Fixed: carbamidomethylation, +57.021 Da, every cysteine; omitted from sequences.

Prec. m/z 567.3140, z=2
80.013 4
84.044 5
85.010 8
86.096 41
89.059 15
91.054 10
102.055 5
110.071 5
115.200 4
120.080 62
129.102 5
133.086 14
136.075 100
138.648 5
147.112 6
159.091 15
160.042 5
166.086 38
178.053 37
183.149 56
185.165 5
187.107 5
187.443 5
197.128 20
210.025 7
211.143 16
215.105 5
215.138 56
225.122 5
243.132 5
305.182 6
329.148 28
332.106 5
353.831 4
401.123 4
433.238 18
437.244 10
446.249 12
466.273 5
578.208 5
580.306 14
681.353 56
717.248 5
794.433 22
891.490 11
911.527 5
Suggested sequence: ELPLTFGAGTK - 0.50 / EIPLTFGAGTK - 0.50
The I/L forms fit the peaks equally well.
Matched peaks, taking the likeliest candidate:
84.044: imm. E-H2O
86.096: imm. L/I
102.055: a1
120.080: imm. F
129.102: y1-H2O
147.112: y1
183.149: internal LP-CO
211.143: internal LP
215.138: a2
225.122: b2-H2O
243.132: b2
305.182: y3
433.238: y5
437.244: y9-H2O^2
446.249: y9^2
580.306: y6
681.353: y7
794.433: y8
891.490: y9

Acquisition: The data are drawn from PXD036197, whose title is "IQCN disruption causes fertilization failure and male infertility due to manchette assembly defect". The sample material stems from Mus musculus. Experimental condition: strain: C57BL/6J; material: testis; time: 8 weeks of age; extract: calmodulin immunoprecipitation eluate. Digestion of the proteins employed trypsin. Tandem mass spectra were obtained on Q Exactive HF. Fragment peaks have been charge-reduced to 1+ wherever their charge could be determined.